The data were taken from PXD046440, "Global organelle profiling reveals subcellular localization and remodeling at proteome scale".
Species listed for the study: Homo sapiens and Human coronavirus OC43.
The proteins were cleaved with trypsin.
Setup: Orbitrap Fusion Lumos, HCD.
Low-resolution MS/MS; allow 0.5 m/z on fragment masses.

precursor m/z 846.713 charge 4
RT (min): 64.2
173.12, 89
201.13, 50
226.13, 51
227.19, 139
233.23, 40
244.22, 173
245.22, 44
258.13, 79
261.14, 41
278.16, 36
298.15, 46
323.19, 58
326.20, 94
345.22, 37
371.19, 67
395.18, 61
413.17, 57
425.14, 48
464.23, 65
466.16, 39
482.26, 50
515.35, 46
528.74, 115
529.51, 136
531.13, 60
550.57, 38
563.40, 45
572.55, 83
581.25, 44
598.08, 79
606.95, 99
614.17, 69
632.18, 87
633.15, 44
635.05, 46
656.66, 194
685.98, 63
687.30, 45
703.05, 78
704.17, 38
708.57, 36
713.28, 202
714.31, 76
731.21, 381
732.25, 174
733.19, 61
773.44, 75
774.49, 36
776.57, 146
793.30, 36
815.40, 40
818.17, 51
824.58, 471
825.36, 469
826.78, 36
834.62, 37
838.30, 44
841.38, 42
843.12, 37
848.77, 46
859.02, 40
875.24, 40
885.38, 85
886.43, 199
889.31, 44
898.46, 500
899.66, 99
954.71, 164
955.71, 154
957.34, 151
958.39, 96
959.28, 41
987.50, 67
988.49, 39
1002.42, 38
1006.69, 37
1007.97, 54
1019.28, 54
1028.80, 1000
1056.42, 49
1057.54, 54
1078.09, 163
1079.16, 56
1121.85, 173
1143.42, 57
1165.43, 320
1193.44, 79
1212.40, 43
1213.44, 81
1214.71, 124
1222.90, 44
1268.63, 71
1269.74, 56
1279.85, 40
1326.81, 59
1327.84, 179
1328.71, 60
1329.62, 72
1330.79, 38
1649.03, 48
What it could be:
#1 PC(cam)IC(cam)TVPEVSSVFIFPPKPKDVLTITLTPK (0.99)
Modified residues: carbamidomethylation on C2 and carbamidomethylation on C4 | Formula: C157H255N35O43S2 | Calculated monoisotopic mass: 3382.8284 Da | Backbone bonds with an ion: 17 of 29 | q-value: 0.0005 | Stretches of unproven order: P1-C2, P7-E8, P16-V22, T24-L27, P29-K30
Ions assigned: 244.22 is y2; 345.22 is y3; 173.12 is y3 2+; 773.44 is y7; 886.43 is y8; 824.58 is y15 2+; 898.46 is y16 2+; 954.71 is y17 2+; 1078.09 is y19 2+; 1214.71 is y22 2+; 885.38 is y24 3+; 258.13 is b2; 371.19 is b3; 531.13 is b4; 632.18 is b5; 731.21 is b6; 957.34 is b8; 1056.42 is b9; 528.74 is b9 2+; 1143.42 is b10; 1329.62 is b12; 226.13 is y2-H2O; 227.19 is y2-NH3; 614.17 is b5-H2O; 713.28 is b6-H2O; 1212.40 is b11-H2O; 633.15 is b5 M+1; 714.31 is b6-H2O M+1; 732.25 is b6 M+1; 774.49 is y7 M+1; 958.39 is b8 M+1; 1330.79 is b12 M+1